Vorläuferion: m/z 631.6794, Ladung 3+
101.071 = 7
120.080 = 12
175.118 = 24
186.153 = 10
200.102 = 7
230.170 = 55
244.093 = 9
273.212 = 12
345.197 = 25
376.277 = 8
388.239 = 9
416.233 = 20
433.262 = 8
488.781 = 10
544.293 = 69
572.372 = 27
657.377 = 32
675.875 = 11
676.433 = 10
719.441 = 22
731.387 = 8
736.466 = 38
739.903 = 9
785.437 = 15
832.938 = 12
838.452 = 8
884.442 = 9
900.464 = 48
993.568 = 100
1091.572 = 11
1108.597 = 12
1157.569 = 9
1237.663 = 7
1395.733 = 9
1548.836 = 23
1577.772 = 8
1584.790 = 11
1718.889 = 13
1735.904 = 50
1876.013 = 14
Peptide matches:
1. (tmt)-DAQLQDQEFGK(tmt)R - very strong, 99%
Formula: C76[13C]8H135N21[15N]2O26
Precursor error: +0.3 ppm
Cleavages seen: 9 of 11
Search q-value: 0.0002
Fragment annotation: y1 = 175.12, y4 = 736.47, y5 2+ = 433.26, y6 = 993.57, y7 = 1108.60, y11 = 1548.84, b1 = 345.20, b2 = 416.23, b3 = 544.29, b4 = 657.38, b5 = 785.44, b6 = 900.46, b8 = 1157.57, y3-NH3 = 572.37, y4-NH3 = 719.44, y7-NH3 = 1091.57, a2 = 388.24, internal AQ = 200.10, internal QD = 244.09, Q immonium = 101.07, F immonium = 120.08, intact tag = 230.17

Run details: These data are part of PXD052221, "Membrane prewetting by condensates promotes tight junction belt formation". Origin (species): Canis lupus familiaris. Sample details: strain: MDCK-II. Protease: trypsin. The spectra were recorded on Orbitrap Fusion Lumos.